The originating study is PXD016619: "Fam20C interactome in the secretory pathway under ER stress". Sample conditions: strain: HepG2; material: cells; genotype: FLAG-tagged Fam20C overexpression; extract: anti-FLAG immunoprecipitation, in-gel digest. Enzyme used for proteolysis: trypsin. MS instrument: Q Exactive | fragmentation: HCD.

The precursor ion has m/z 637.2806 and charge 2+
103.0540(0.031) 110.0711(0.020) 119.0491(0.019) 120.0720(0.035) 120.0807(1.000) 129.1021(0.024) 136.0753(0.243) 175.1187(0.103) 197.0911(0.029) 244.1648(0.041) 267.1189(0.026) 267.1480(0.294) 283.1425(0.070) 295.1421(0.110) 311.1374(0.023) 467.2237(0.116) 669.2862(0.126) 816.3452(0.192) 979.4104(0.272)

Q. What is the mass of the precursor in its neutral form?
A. Neutral mass = 2 × (m/z − 1.00728) = 1272.547 Da.

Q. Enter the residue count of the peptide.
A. Its length is 9 residues.

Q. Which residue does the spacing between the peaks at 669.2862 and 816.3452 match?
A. The peaks are 147.0590 apart, matching phenylalanine (F) with residue mass 147.0684.

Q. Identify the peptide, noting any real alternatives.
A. {"FFYFSDYER": "secure, 99%"}

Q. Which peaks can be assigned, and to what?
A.
F immonium	120.0807
a2	267.1480
y7	979.4104
Y immonium	136.0753
y6	816.3452
y5	669.2862
y3	467.2237
b2	295.1421
y1	175.1187
internal FY-28	283.1425
internal FY	311.1374